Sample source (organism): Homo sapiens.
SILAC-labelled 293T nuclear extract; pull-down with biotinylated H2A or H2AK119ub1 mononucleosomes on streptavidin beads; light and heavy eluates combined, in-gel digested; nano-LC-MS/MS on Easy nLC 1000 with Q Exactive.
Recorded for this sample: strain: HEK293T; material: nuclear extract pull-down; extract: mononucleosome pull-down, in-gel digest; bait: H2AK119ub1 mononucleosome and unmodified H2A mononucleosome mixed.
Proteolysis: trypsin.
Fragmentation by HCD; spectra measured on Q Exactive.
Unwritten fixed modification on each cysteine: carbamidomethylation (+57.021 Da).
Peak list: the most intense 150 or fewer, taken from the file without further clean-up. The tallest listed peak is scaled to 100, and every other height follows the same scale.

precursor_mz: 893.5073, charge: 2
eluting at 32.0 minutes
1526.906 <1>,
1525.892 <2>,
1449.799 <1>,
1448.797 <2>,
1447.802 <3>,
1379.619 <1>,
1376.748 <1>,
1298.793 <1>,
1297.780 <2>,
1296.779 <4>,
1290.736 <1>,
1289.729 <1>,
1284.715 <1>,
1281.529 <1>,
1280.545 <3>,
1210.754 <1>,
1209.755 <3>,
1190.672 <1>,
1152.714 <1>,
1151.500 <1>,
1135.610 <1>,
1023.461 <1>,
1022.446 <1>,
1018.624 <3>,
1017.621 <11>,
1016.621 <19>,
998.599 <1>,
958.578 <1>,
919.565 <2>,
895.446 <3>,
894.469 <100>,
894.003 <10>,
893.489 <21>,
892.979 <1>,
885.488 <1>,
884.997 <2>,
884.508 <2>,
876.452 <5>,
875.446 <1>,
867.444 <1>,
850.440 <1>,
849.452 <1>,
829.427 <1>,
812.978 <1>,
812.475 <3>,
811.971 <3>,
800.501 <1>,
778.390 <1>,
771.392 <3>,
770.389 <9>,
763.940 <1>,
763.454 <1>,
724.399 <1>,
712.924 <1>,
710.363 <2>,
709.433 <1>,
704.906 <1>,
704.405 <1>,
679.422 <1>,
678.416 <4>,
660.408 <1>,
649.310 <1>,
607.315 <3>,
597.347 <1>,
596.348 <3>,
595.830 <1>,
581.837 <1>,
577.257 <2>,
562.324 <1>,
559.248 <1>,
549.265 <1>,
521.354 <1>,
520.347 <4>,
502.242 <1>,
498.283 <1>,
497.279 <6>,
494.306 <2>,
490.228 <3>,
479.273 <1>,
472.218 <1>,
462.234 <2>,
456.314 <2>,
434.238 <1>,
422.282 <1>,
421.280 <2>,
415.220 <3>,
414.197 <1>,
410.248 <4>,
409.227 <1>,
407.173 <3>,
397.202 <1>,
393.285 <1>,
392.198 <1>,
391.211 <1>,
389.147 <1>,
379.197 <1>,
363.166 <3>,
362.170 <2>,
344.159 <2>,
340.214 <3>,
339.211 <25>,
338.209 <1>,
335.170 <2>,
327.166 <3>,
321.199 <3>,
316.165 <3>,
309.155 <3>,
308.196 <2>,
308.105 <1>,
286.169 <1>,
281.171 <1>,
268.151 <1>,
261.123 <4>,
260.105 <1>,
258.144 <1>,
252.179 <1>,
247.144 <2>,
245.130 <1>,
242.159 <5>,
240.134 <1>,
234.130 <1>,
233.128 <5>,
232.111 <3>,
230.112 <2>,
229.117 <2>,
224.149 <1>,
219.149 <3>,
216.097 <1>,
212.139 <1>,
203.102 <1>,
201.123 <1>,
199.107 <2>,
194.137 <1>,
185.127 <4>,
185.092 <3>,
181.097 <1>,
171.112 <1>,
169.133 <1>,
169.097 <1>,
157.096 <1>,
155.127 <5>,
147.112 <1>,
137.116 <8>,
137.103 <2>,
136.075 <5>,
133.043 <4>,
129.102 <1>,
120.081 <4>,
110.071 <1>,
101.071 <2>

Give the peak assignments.
339.211: y3, 1016.621: y10, 1017.621: y10 M+1, 770.389: b7, 137.116: y1-H2O, 497.279: y5, 136.075: Y immonium, 155.127: y1, 242.159: y2, 233.128: a2, 410.248: y4, 520.347: internal PPLLV, 1296.779: y13, 261.123: b2, 811.971: y16++, 596.348: y6, 1447.802: b14, 185.092: internal PS, 340.214: y3 M+1, 812.475: y16++ M+1, 309.155: internal PTQ-H2O, 327.166: internal PTQ, 1209.755: y12, 1018.624: y10 M+2, 490.228: b4, 771.392: b7 M+1, 321.199: y3-H2O, 230.112: internal TQ, 421.280: internal PPLL, 362.170: b3, 1297.780: y13 M+1, 1448.797: b14 M+1, 577.257: b5, 462.234: a4, 101.071: Q immonium, 344.159: b3-H2O, 308.196: internal PPL, 1525.892: y15, 199.107: internal PT, 884.997: prec-NH3++, 919.565: y9, 884.508: prec-H2O++, 194.137: internal GK[Label:13C(6)15N(2)], 281.171: internal SGK[Label:13C(6)15N(2)], 1289.729: b12, 414.197: internal PTQS, 224.149: y2-H2O, 157.096: internal PS-CO, 1210.754: y12 M+1, 1526.906: y15 M+1, 709.433: y7, 712.924: y14++, 479.273: y5-H2O, 498.283: y5 M+1, 812.978: y16++ M+2, 1449.799: b14 M+2, 521.354: internal PPLLV M+1, 763.454: y15++, 258.144: internal VSA, 181.097: internal PT-H2O, 169.097: internal AP, 595.830: b11++, 1298.793: y13 M+2, 472.218: b4-H2O, 234.130: a2 M+1, 1190.672: b11, 1290.736: b12 M+1, 422.282: internal PPLL M+1, 409.227: internal QSGK[Label:13C(6)15N(2)], 559.248: b5-H2O, 240.134: internal VSA-H2O, 171.112: internal PT-CO, 867.444: b8, 998.599: y10-H2O, 549.265: a5, 704.906: y14-NH3++ M+1, 724.399: b14++, 597.347: y6 M+1, 216.097: internal QS, 704.405: y14-NH3++

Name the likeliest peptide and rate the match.
1. YPTQSGK[Label:13C(6)15N(2)]PPLLVSAPSK[Label:13C(6)15N(2)] | confident

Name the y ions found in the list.
y1, y2, y3, y4, y5, y6, y7, y9, y10, y12, y13, y14, y15 and y16.

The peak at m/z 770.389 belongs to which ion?
That peak, m/z 770.389, is b7: the first 7 residues (YPTQSGK), charge 1+.

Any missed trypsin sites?
No site was missed.